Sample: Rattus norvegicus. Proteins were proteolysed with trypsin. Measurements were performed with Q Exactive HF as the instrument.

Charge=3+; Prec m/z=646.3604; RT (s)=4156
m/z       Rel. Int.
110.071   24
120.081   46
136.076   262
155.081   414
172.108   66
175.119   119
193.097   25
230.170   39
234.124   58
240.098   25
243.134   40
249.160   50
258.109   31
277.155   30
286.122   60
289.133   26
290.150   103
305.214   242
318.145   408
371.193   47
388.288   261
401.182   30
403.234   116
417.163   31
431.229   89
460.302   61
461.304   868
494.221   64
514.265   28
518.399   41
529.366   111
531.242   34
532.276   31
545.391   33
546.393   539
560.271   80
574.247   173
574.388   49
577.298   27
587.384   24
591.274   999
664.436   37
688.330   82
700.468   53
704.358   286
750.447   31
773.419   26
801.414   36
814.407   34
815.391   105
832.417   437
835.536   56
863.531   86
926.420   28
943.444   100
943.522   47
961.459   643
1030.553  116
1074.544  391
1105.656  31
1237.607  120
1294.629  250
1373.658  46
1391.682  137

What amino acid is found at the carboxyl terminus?
R = arginine.

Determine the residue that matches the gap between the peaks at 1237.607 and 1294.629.
The step is 57.022; glycine (G) has residue mass 57.021 and matches it.

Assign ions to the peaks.
175.119 [y1], 494.221 [y4], 591.274 [y5], 704.358 [y6], 832.417 [y7], 961.459 [y8], 1074.544 [y9], 1237.607 [y10], 1294.629 [y11], 1391.682 [y12], 546.393 [b2], 700.468 [b4], 863.531 [b5], 1105.656 [b7], 289.133 [y2-NH3], 574.247 [y5-NH3], 815.391 [y7-NH3], 943.444 [y8-H2O], 529.366 [b2-NH3], 518.399 [a2], 835.536 [a5], 155.081 [int. PG], 240.098 [int. EQ-H2O], 243.134 [int. LE], 249.160 [int. YL-CO], 258.109 [int. EQ], 277.155 [int. YL], 286.122 [int. PGM], 318.145 [int. PGY], 371.193 [int. LEQ], 417.163 [int. PGMM], 431.229 [int. PGYL], 560.271 [int. PGYLE], 587.384 [int. K(tmtpro)PG], 688.330 [int. PGYLEQ], 750.447 [int. K(tmtpro)PGY], 136.076 [imm(Y)], 305.214 [intact tag]

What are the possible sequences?
LK(tmtpro)PGYLEQLPGMMR [secure]